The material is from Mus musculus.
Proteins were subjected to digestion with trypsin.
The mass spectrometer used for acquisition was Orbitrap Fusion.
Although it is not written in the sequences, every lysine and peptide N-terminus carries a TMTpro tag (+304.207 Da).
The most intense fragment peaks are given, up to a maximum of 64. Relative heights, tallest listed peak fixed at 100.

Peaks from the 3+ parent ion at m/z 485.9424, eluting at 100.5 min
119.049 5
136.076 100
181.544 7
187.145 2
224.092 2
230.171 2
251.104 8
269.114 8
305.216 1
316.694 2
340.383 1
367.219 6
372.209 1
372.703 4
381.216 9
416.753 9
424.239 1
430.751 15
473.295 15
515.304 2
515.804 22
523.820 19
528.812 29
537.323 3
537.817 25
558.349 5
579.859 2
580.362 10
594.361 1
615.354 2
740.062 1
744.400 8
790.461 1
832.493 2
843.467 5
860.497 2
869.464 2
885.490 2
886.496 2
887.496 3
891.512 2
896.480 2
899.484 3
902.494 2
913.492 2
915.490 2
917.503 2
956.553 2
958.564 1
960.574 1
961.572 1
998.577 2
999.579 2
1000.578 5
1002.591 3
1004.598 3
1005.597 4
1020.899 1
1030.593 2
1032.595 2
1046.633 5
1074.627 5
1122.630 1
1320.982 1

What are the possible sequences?
GGGREVITIYS
Estimated confidence: confident

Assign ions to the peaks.
y2 = 269.114, b4^2 = 316.694, b5^2 = 381.216, b6 = 860.497, b6^2 = 430.751, b8 = 1074.627, b8^2 = 537.817, b9^2 = 594.361, y2-H2O = 251.104, b4-NH3 = 615.354, b5-NH3 = 744.400, b5-H2O^2 = 372.209, b5-NH3^2 = 372.703, b6-NH3 = 843.467, b7-NH3 = 956.553, b8-H2O^2 = 528.812, a8 = 1046.633, imm. Y = 136.076, tag ion = 305.216

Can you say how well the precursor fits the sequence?
The m/z calculates to 485.9424, so the error is 0.0 ppm.

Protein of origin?
Solute carrier family 12 member 7 (Slc12a7, Q9WVL3), residues 1073 to 1083; it is shared, with other genes numbering 2.